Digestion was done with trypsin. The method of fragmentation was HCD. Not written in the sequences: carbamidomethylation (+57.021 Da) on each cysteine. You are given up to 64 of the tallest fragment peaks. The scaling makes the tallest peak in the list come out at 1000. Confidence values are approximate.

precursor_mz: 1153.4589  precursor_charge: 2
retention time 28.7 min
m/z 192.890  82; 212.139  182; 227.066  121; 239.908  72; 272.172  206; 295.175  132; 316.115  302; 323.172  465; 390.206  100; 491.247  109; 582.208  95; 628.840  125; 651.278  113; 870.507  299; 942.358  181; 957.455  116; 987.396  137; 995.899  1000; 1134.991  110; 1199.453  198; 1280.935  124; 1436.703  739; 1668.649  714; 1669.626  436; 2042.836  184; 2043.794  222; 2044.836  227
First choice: (+42.01)-SDAPPQPENEQECMCTQDK, 90%
PTMs: acetylation on the N-terminus
Chemical formula: C90H140N26O39S3
Monoisotopic mass: 2304.8933 Da
Precursor mass error: +4.3 ppm
Matched intensity: 49%
Bonds covered: 6 of 18
Neutral mass: 2304.903 Da
Order not shown by the fragments: S1-A3, P4-Q6, P7-E10, Q11-E12, C13-M14, T16-K19
Ion assignments:
m/z 192.890  82 "unassigned"; 212.139  182 "unassigned"; 227.066  121 "b2-18"; 239.908  72 "unassigned"; 272.172  206 "unassigned"; 295.175  132 "unassigned"; 316.115  302 "b3"; 323.172  465 "internal PPQ"; 390.206  100 "unassigned"; 491.247  109 "y4"; 582.208  95 "unassigned"; 628.840  125 "unassigned"; 651.278  113 "y5"; 870.507  299 "unassigned"; 942.358  181 "y7"; 957.455  116 "unassigned"; 987.396  137 "y16-17^2+"; 995.899  1000 "y16^2+"; 1134.991  110 "unassigned"; 1199.453  198 "y9"; 1280.935  124 "unassigned"; 1436.703  739 "unassigned"; 1668.649  714 "y13"; 1669.626  436 "unassigned"; 2042.836  184 "unassigned"; 2043.794  222 "unassigned"; 2044.836  227 "unassigned"